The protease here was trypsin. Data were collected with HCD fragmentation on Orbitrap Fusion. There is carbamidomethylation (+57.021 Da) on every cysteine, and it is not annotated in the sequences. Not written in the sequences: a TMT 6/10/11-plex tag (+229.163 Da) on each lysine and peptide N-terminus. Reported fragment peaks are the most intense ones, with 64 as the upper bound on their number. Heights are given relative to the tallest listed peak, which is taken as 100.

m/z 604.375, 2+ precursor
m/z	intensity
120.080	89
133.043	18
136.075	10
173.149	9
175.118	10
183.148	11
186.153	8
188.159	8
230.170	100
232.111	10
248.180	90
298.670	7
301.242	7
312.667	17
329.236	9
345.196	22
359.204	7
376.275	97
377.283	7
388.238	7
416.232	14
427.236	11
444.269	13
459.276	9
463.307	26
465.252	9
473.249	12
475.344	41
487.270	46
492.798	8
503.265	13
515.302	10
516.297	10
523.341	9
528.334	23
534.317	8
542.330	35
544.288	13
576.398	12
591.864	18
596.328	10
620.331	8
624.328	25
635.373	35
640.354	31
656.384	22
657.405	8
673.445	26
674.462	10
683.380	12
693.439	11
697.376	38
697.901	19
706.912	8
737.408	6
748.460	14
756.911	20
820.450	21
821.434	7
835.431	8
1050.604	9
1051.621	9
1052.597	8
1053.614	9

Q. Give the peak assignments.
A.
| m/z | ion |
|---|---|
| 376.28 | y1 +K |
| 523.34 | y2 +F |
| 329.24 | b1 +V |
| 301.24 | a1 |
| 120.08 | imm(F) |
| 230.17 | cleaved tag |

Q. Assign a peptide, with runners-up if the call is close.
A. VAGDIFK 0.85

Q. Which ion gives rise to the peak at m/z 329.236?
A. m/z 329.236 is due to b1, that is, the first residue (V), charge 1+.